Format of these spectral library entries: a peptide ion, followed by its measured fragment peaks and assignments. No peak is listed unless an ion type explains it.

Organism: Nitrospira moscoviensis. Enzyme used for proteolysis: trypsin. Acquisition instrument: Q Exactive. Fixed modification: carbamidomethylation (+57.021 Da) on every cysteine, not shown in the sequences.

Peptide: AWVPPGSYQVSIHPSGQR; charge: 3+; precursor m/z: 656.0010
136.074 10 imm Y
159.091 61 imm W
169.132 6 internal VP-CO
175.118 21 y1
197.128 5 internal VP
230.129 33 a2
242.112 8 internal PGS
258.122 95 b2
272.644 7 y5++
341.175 10 y6++
447.230 8 y4
502.230 8 internal PPGSY
527.257 6 y5-NH3
537.270 30 y15+++
544.281 100 y5
554.794 5 y10++
630.288 7 internal PPGSYQ
681.343 25 y6
708.353 8 y13++
756.878 34 y14++
794.422 9 y7
796.403 7 y15-H2O++
805.404 50 y15++
881.453 31 y8
980.526 15 y9
1271.641 5 y11
1415.708 5 y13
1512.744 7 y14
Match probability: 99%